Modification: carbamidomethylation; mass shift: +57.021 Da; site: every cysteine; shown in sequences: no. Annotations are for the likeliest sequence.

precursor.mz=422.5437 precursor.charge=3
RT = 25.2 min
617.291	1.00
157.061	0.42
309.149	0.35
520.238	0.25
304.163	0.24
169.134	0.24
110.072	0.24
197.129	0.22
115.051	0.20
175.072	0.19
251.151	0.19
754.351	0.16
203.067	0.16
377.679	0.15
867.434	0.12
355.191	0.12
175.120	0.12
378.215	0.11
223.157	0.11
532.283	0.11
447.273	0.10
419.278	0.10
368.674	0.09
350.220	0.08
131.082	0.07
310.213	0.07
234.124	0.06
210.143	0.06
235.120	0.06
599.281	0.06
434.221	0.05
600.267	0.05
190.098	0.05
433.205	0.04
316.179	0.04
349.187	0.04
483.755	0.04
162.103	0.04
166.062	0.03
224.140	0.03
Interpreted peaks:
110.072 → imm H
169.134 → int. PV-CO
175.072 → a2
175.120 → y1
197.129 → int. PV
203.067 → b2
223.157 → int. LH-CO
235.120 → int. HP
251.151 → int. LH
304.163 → y2
309.149 → y5^2+
310.213 → int. PVL
350.220 → int. VLH
355.191 → y9^3+
368.674 → y6-H2O^2+
377.679 → y6^2+
433.205 → y3
434.221 → y7^2+
447.273 → int. PVLH
483.755 → y8^2+
520.238 → y4
532.283 → y9^2+
599.281 → y5-H2O
600.267 → y5-NH3
617.291 → y5
754.351 → y6
867.434 → y7
Likeliest peptide: SDPVLHPSEER, probability 99%
Mods: none; Calculated mass: 1264.6048 Da; Mass error: +3.5 ppm; Explained intensity: 79%; Species: Homo sapiens; Observed mass: 1264.609 Da

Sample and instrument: Sample from Homo sapiens. Protease for the digest: trypsin. Fragmentation: HCD.